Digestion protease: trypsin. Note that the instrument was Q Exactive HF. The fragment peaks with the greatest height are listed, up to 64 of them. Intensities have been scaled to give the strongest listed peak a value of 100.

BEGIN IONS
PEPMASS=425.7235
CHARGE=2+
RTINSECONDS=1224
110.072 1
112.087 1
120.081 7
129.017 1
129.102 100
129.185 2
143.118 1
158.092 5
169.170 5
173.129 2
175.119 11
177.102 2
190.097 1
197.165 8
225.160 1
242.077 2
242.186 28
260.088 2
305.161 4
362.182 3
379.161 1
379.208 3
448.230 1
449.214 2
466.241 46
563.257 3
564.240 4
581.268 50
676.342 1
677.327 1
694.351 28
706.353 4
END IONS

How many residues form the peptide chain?
Residues: 7.

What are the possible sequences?
[+57.0215]-VLDSGFR
Assignment confidence: 90%
Not ruled out: none

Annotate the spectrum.
112.087: R-NH3 immonium | 120.081: F immonium | 129.102: a1 | 158.092: y1-NH3 | 175.119: y1 | 242.077: int. DSG-H2O | 242.186: a2 | 260.088: int. DSG | 305.161: y2-NH3 | 362.182: y3-NH3 | 379.208: y3 | 448.230: y4-H2O | 449.214: y4-NH3 | 466.241: y4 | 563.257: y5-H2O | 564.240: y5-NH3 | 581.268: y5 | 677.327: y6-NH3 | 694.351: y6

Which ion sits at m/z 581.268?
The annotation at m/z 581.268 is y5, which stands for the last 5 residues (DSGFR), charge 1+.

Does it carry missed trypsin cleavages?
None.

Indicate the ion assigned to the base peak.
The peak at m/z 129.102 is assigned to a1, which represents the first residue (V), charge 1+, minus CO.